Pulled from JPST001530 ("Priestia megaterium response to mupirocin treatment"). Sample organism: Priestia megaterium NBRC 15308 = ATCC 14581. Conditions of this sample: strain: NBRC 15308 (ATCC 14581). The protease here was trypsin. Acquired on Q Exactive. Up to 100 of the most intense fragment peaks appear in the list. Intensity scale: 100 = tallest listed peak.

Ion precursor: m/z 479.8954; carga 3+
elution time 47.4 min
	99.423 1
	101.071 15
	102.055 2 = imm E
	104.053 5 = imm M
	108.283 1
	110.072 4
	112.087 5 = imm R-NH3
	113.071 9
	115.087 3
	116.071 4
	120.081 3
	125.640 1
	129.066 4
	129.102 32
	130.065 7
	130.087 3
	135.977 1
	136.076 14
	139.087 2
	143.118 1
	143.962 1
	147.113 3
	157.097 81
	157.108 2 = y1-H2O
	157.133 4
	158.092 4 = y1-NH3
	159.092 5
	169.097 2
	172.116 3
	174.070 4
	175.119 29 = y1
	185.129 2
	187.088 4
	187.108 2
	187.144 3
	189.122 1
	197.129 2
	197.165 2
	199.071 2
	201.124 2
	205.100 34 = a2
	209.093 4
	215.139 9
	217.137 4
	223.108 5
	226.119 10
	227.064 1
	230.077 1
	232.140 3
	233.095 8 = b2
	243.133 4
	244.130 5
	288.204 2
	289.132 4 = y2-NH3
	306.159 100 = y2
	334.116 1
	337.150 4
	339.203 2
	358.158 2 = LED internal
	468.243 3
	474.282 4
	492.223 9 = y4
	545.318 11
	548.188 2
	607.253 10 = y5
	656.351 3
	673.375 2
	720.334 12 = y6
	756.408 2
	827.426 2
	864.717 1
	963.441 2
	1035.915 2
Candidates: {"TMLEDKLDADMR": "99%"}
Elemental formula: C58H100N16O22S2; Theoretical neutral mass: 1436.6640 Da; Precursor error: +0.3 ppm; Explained intensity: 41%; Bond coverage: 6 of 11; Species: Priestia megaterium; Neutral mass: 1436.664 Da; Order taken from the database: T1-M2, L3-K6, A9-D10